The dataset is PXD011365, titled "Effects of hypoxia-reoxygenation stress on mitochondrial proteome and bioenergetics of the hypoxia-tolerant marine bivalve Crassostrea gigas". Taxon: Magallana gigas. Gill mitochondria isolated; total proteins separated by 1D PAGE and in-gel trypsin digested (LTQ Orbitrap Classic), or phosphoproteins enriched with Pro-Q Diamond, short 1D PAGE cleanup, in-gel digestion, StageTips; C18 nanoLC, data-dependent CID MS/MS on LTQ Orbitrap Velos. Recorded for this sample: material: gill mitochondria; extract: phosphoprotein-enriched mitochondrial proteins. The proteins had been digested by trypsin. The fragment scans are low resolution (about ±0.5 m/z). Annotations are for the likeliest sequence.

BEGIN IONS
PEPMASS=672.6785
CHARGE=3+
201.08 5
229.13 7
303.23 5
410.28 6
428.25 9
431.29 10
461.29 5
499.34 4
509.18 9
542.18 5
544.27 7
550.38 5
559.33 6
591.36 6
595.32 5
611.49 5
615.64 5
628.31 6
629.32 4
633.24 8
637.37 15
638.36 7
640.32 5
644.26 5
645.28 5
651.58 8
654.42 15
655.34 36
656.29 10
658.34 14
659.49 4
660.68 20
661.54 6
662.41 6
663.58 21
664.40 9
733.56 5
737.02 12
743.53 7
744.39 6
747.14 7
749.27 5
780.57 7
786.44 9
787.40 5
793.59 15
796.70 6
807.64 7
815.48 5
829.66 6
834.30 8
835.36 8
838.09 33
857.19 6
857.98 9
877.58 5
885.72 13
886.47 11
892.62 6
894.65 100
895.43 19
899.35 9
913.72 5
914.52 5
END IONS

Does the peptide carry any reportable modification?
No modifications to list.

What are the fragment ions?
229.13 [b2], 303.23 [y2], 431.29 [y3], 559.33 [b11 2+], 658.34 [y5 or b6], 737.02 [y13 2+ or b14 2+], 780.57 [y14 2+], 786.44 [y6], 787.40 [y6 isotope], 793.59 [b15 2+], 838.09 [y15 2+], 894.65 [y16 2+]

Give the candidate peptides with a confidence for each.
DIIDSNPFGSALQNLQQR (confidence 0.99)

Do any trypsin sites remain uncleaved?
No missed sites.

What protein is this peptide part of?
Eukaryotic translation initiation factor 3 subunit E (CGI_10021270, K1RAU8), residues 195 to 212; number of other genes with the same peptide: 4.

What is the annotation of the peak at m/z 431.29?
m/z 431.29, ion y3, the last 3 residues (QQR), charge 1+.